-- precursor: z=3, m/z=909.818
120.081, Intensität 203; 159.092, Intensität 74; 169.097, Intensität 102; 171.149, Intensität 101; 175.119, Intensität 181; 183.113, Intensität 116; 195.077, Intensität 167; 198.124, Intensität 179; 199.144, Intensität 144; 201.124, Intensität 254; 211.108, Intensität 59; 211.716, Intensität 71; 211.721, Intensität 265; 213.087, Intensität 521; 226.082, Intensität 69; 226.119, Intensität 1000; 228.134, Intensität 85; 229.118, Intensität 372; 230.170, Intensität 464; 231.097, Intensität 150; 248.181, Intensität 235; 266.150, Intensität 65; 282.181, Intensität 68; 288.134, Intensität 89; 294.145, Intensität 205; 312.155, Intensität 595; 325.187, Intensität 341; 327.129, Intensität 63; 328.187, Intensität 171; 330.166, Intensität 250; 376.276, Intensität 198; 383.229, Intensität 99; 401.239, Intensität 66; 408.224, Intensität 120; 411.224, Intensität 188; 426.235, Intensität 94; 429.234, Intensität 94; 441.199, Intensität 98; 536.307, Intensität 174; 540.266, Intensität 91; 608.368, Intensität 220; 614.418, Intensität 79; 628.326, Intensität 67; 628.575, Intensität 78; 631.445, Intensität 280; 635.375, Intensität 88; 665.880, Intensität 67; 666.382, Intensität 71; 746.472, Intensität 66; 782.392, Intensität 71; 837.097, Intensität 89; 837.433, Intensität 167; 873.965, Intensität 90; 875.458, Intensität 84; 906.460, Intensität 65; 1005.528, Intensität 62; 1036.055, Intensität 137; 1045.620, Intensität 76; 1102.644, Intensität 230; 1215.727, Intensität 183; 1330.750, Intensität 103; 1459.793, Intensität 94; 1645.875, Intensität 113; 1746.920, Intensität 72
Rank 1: ETVVEVPQVTWEDIGGLEDVK[+229.1629]R
Posterior probability: 99%
Mods: a TMT 6/10/11-plex tag on K21
Calculated monoisotopic mass: 2726.4330 Da
Matched intensity: 50%
Bond coverage: 14 of 21
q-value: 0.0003
Precursor neutral mass: 2726.432 Da
Residues the ladder does not order: E1-T2, E5-V6, P7-V9, G16-E18, V20-K21
Fragment assignments: y1+ +R = 175.119 | y3+ +VK[+229.1629] = 631.445 | y4+ +D = 746.472 | y7+ +GLE = 1045.620 | y8+ +G = 1102.644 | y9+ +I = 1215.727 | y9++ = 608.368 | y10+ +D = 1330.750 | y10++ = 665.880 | y11+ +E = 1459.793 | y12+ +W = 1645.875 | y13+ +T = 1746.920 | y13++ = 873.965 | y16++ +PQV = 1036.055 | b2+ +ET = 231.097 | b3+ +V = 330.166 | b4+ +V = 429.234 | y3-NH3+ = 614.418 | b2-H2O+ = 213.087 | b3-H2O+ = 312.155 | b4-H2O+ = 411.224 | b5-H2O+ = 540.266 | a4+ = 401.239 | internal-IGG = 228.134 | internal-VPQ = 325.187 | internal-VVE = 328.187 | internal-PQVT = 426.235 | imm(W) = 159.092 | tag ion = 230.170 | y10++ 13C = 666.382

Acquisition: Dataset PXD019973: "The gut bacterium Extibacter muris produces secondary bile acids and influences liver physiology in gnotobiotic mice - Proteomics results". Origin (species): Mus musculus. Cleavage enzyme: trypsin. Instrument: Q Exactive HF.